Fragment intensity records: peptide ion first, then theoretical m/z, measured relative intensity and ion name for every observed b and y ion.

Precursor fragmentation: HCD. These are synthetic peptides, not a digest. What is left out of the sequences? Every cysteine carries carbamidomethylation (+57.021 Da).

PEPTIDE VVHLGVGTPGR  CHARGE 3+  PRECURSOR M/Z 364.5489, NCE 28
(165.100,37) y3(2+)
(175.119,15) y1
(199.144,3) b2
(215.624,2) y4(2+)
(232.140,16) y2
(329.193,100) y3
(336.203,18) b3
(430.241,4) y4
(447.251,2) y9(2+)
(449.287,6) b4
(487.262,15) y5
(506.309,21) b5
(605.377,6) b6
(643.352,2) y7
(662.398,13) b7
(756.436,1) y8

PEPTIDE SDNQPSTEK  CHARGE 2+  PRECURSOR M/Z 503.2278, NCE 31
(147.113,10) y1
(203.066,21) b2
(276.155,9) y2
(317.109,8) b3
(377.203,10) y3
(402.198,3) y7(2+)
(445.168,6) b4
(464.235,8) y4
(561.288,100) y5
(689.346,4) y6
(803.389,16) y7

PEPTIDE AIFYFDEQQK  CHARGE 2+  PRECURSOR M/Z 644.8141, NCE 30
(147.113,4) y1
(185.128,49) b2
(275.171,7) y2
(332.197,31) b3
(397.688,3) y6(2+)
(403.230,7) y3
(479.219,7) y7(2+)
(495.260,4) b4
(532.273,16) y4
(552.753,8) y8(2+)
(647.299,34) y5
(757.356,2) b6
(794.368,100) y6
(957.431,62) y7
(1104.500,68) y8

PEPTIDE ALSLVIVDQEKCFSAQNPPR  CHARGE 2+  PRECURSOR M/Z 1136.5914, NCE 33
(175.119,7) y1
(185.128,17) b2
(272.160,52) b3
(369.224,95) y3
(385.245,59) b4
(483.267,21) y4
(484.313,100) b5
(597.397,30) b6
(611.326,8) y5
(682.363,19) y6
(696.465,6) b7
(769.395,38) y7
(788.862,16) y13(2+)
(838.396,17) y14(2+)
(894.939,22) y15(2+)
(916.464,35) y8
(944.473,14) y16(2+)
(1001.015,5) y17(2+)
(1044.531,9) y18(2+)
(1076.494,81) y9
(1204.589,51) y10
(1333.632,36) y11
(1461.690,29) y12
(1576.717,46) y13
(1675.786,24) y14
(1788.870,14) y15
(1789.915,6) b16

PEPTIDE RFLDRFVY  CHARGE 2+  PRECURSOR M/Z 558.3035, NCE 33
(182.081,94) y1
(281.150,10) y2
(304.177,5) b2
(344.698,73) b5(2+)
(417.261,19) b3
(418.232,32) b6(2+)
(467.767,63) b7(2+)
(532.288,100) b4
(584.319,81) y4
(699.346,13) y5
(812.430,30) y6
(959.499,60) y7

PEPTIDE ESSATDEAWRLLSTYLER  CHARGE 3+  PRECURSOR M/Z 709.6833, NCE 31
(175.119,16) y1
(217.082,10) b2
(304.114,1) b3
(304.162,1) y2
(417.246,6) y3
(575.833,13) y9(2+)
(580.309,10) y4
(668.872,19) y10(2+)
(681.357,14) y5
(704.391,28) y11(2+)
(768.389,48) y6
(768.912,41) y12(2+)
(826.426,75) y13(2+)
(876.949,100) y14(2+)
(881.473,10) y7
(912.468,33) y15(2+)
(955.984,49) y16(2+)
(994.557,6) y8
(999.500,12) y17(2+)